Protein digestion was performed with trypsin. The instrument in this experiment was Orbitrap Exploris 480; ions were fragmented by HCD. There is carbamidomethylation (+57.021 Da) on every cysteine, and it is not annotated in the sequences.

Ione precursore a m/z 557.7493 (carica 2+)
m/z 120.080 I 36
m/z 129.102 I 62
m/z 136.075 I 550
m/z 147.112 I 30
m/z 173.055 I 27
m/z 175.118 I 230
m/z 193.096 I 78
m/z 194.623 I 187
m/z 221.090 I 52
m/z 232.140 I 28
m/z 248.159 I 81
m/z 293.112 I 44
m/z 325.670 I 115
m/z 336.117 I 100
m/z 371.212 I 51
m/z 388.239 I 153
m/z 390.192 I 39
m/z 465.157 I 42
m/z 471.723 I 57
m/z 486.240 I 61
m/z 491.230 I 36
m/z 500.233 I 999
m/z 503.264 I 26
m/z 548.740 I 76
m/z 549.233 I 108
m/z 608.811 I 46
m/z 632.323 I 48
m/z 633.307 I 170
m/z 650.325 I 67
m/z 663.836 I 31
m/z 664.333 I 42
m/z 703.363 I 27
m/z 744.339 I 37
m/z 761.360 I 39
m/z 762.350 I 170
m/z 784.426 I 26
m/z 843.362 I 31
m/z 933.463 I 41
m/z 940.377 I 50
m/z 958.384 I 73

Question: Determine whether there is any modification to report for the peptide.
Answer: No reportable modification.

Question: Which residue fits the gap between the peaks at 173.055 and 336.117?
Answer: The residue mass of tyrosine (Y) is 163.063, which matches the gap of 163.062.

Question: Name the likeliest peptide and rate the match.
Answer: DGYEFDGRR (99%)

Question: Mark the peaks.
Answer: 500.233 is y8^2; 136.075 is Imm-Y; 175.118 is y1; 633.307 is y5-17; 762.350 is y6-17; 388.239 is y3; 325.670 is y5^2; 549.233 is prec-17^2; 336.117 is b3; 193.096 is internal-GY-28; 548.740 is prec-18^2; 650.325 is y5; 486.240 is y4-17; 471.723 is y7^2; 221.090 is internal-GY; 371.212 is y3-17; 940.377 is b8; 632.323 is y5-18; 293.112 is internal-YE; 465.157 is b4; 761.360 is y6-18; 390.192 is y6^2; 491.230 is y8-18^2; 120.080 is Imm-F; 173.055 is b2; 503.264 is y4

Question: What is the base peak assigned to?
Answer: Identity of m/z 500.233: y8^2 - the last 8 residues (GYEFDGRR), charge 2+.